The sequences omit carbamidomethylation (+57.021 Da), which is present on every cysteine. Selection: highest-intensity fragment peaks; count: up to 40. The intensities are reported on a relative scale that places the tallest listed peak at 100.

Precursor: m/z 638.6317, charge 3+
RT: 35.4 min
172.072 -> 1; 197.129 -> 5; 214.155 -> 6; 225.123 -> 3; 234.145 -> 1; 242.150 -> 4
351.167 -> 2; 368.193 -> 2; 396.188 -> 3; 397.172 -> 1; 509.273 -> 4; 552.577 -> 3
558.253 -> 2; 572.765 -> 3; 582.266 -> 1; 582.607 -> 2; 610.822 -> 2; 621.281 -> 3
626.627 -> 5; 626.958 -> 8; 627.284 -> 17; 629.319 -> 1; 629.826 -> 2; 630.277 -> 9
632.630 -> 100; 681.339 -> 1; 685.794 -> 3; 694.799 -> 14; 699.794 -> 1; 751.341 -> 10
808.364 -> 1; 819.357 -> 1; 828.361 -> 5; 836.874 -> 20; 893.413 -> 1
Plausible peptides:
1. QIGNLEDYYHFYHSK	very high
PTMs: none | Molecular formula: C89H120N22O26 | Mass error: -0.6 ppm
Peak assignments:
- int. GN, 172.072
- a2, 214.155
- b2-NH3, 225.123
- y2, 234.145
- b2, 242.150
- b4-NH3, 396.188
- b5-NH3, 509.273
- y13 3+, 558.253
- y8 2+, 572.765
- y9 2+, 630.277
- precursor-H2O 3+, 632.630
- y5, 681.339
- y10-H2O 2+, 685.794
- y10 2+, 694.799
- y11 2+, 751.341
- y12 2+, 808.364
- y13-NH3 2+, 828.361
- y13 2+, 836.874
- y14 2+, 893.413

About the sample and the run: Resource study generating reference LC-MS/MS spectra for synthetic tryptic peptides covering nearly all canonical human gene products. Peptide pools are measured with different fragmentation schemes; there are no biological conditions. Sample details: run type: standard. Note that fragmentation was by HCD. No biological sample was used; the peptides were synthesised.